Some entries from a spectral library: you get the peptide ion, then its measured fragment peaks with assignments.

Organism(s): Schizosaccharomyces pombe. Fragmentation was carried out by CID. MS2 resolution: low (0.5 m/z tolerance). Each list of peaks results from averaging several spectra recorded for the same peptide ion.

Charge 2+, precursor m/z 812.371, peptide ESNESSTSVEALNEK
313.2	11	b3-H2O
373.2	11	y3-NH3
390.2	50	y3
442.2	20	b4-H2O
503.3	28	y4
529.2	22	b5-H2O
574.3	61	y5
685.4	14	y6-H2O
699.2	20	?
703.4	100	y6
704.4	26	y6 iso1
767.7	11	?
768.3	14	?
776.7	24	?
785.5	48	?
786.3	16	?
794.5	83	?
795.4	14	?
802.5	37	y7
803.1	11	?
867.3	10	?
885.3	31	?
886.4	11	?
889.5	66	y8
890.4	12	y8 iso1
903.3	14	b9-H2O
990.5	44	y9
991.6	10	y9 iso1
1041.5	13	?
1050.4	13	b10
1077.5	46	y10
1078.5	13	y10 iso1
1103.5	14	b11-H2O
1128.4	12	?
1164.5	62	y11
1165.5	16	y11 iso1
1198.5	12	?
1216.5	26	b12-H2O
1217.5	12	?
1234.4	27	b12
Probability: 99%

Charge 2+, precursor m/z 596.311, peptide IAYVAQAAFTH
303.1	8	?
348.3	10	b3
404.2	93	y3
405.2	8	y3 iso1
419.2	14	a4
431.3	6	?
447.3	14	b4
475.2	29	y4
490.3	7	a5
504.3	34	y9 2+
510.4	6	?
518.3	17	b5
546.3	25	y5
560.7	20	?
561.4	8	?
569.5	11	?
570.0	11	?
575.3	6	?
578.3	22	?
583.7	8	?
587.1	73	precursor-H2O 2+
588.0	11	?
629.3	6	b6-NH3
630.3	7	?
646.4	14	b6
657.4	14	y6-NH3
660.4	6	?
674.3	27	y6
717.4	22	b7
722.3	7	?
727.4	6	y7-H2O
745.3	70	y7
746.5	7	?
770.3	6	b8-H2O
771.4	11	b8-NH3
788.4	100	b8
789.4	10	b8 iso1
844.4	26	y8
935.5	8	b9
1007.4	34	y9
Probability: 99%

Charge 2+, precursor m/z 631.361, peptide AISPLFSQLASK
234.2	5	y2
272.2	11	b3
280.2	4	?
305.2	3	y3
418.3	4	y4
482.3	3	b5
495.8	64	y9 2+
516.3	3	?
521.4	3	?
530.3	28	y10-H2O 2+
530.7	18	?
539.3	100	y10 2+
539.9	19	?
542.2	3	?
546.4	4	y5
595.7	21	y11 2+
596.2	4	?
599.9	4	?
601.3	6	a6
605.0	5	?
610.1	6	?
614.0	6	?
615.4	7	y6-H2O
618.6	4	?
619.3	9	?
622.5	55	precursor-H2O 2+
780.4	23	y7
781.4	6	y7 iso1
788.1	5	?
844.4	5	b8
893.5	5	y8
897.4	4	?
957.5	4	b9
990.5	69	y9
991.5	15	y9 iso1
1028.5	9	b10
1029.5	4	b10 iso1
1077.5	47	y10
1078.6	13	y10 iso1
1115.5	3	b11
Probability: 99%